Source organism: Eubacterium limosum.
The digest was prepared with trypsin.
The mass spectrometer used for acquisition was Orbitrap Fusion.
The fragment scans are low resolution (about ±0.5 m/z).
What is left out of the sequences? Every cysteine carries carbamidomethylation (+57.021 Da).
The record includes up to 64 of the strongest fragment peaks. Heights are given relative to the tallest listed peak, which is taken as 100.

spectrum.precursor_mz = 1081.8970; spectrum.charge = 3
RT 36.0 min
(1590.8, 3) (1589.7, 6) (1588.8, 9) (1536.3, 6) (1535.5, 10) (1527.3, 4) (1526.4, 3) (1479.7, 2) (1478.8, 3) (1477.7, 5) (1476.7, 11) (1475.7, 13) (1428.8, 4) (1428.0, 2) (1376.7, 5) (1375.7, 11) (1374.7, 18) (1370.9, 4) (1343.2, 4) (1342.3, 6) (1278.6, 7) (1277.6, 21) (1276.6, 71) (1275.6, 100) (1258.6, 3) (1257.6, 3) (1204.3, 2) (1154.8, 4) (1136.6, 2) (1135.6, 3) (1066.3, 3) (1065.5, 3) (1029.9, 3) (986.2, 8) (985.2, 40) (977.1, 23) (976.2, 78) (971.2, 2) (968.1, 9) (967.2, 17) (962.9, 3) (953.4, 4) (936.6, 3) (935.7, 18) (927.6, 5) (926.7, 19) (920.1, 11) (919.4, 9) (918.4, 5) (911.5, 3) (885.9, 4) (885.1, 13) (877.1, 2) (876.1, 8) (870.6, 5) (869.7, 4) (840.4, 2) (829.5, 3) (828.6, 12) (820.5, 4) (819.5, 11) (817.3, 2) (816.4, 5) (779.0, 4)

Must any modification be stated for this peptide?
No reportable modification.

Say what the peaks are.
  918.4 y8
  1065.5 y9 +F
  1275.6 y11 +PL
  1374.7 y12 +V
  1475.7 y13 +T
  1588.8 y14 +I
  967.2 y28^3
  816.4 b9
  779.0 b17^2
  828.6 b18^2 +V
  885.1 b19^2 +I
  935.7 b20^2 +T
  985.2 b21^2 +V
  1342.3 b27^2
  1535.5 b31^2
  1257.6 y11-H2O
  1258.6 y11-NH3
  819.5 b18-H2O^2
  926.7 b20-H2O^2
  976.2 b21-H2O^2
  817.3 b9 iso1
  1276.6 y11 iso1
  1375.7 y12 iso1
  1476.7 y13 iso1
  1589.7 y14 iso1

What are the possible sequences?
1) GDTATGANKPATLETGAVITVPLFVEEGDTIR (99%)

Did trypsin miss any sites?
No site was missed.